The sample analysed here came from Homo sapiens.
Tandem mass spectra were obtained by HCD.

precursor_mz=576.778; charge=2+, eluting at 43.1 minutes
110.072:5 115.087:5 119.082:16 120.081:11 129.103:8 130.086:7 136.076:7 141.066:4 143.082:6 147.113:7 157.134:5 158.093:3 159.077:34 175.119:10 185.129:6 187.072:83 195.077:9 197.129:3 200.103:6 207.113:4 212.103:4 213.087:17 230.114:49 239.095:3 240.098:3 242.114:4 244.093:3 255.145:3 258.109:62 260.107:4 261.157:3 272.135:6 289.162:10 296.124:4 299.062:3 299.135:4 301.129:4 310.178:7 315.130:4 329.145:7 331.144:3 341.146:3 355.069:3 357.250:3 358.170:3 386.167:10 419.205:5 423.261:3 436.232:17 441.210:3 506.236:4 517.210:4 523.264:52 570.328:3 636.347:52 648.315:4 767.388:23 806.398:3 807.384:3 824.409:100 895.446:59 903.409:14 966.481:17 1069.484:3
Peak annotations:
m/z 175.12: y1
m/z 289.16: y3
m/z 436.23: y4
m/z 523.26: y5
m/z 636.35: y6
m/z 767.39: y7
m/z 824.41: y8
m/z 895.45: y9
m/z 966.48: y10
m/z 187.07: b2
m/z 258.11: b3
m/z 329.15: b4
m/z 386.17: b5
m/z 517.21: b6
m/z 158.09: y1-NH3
m/z 272.14: y3-NH3
m/z 419.21: y4-NH3
m/z 506.24: y5-NH3
m/z 806.40: y8-H2O
m/z 807.38: y8-NH3
m/z 240.10: b3-H2O
m/z 903.41: b10-H2O
m/z 159.08: a2
m/z 230.11: a3
m/z 358.17: a5
m/z 115.09: int. AA-CO
m/z 143.08: int. AA
m/z 200.10: int. AAG
m/z 260.11: int. AGM
m/z 331.14: int. AAGM
m/z 120.08: immonium F
Best match: DAAAGMLSFGGR, 0.99
Molecular formula: C48H77N15O16S
Share of listed intensity explained: 80%
Bonds covered: 9 of 11
Protein match: Actin-related protein 2/3 complex subunit 1B (ARPC1B, O15143)
Residues: 273-284
Protein's organism: Homo sapiens
Precursor neutral mass: 1151.541 Da